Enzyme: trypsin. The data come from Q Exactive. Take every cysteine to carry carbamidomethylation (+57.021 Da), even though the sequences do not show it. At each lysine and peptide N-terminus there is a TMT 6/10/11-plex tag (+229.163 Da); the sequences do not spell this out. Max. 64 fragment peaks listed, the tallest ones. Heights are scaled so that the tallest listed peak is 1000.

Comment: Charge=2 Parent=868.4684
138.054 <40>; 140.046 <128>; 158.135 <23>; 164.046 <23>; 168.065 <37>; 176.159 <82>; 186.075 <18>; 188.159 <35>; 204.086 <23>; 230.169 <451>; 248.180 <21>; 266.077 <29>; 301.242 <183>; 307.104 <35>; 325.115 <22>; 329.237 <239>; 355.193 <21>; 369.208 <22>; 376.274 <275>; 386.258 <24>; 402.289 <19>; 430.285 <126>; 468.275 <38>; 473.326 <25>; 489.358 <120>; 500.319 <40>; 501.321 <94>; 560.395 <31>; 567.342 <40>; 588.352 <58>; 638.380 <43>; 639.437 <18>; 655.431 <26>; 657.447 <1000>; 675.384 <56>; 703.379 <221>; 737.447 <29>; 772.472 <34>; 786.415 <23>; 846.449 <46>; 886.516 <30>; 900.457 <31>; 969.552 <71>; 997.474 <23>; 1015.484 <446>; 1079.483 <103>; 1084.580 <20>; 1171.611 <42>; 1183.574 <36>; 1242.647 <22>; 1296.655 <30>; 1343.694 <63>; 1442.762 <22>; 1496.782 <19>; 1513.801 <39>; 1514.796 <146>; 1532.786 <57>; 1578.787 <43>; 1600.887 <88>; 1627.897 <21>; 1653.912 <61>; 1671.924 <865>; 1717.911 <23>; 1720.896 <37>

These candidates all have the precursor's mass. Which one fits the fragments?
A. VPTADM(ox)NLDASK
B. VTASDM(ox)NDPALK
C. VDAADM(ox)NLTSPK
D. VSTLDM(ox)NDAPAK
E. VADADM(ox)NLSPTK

B: VTASDM(ox)NDPALK. Matched ions (b and y): 2 for A, 12 for B, 3 for C, 2 for D and 2 for E.

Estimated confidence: 99%
Peak assignments:
230.169	whole tag
301.242	a1
329.237	b1
376.274	y1
402.289	a2
430.285	b2
473.326	a3
489.358	y2
501.321	b3
560.395	y3
588.352	b4
639.437	y4-18
657.447	y4
675.384	a5
703.379	b5
772.472	y5
786.415	b6-64
886.516	y6
900.457	b7-64
969.552	y7-64
1015.484	b8-64
1079.483	b8
1084.580	y8-64
1171.611	y9-64
1183.574	b10-64
1242.647	y10-64
1296.655	b11-64
1343.694	y11-64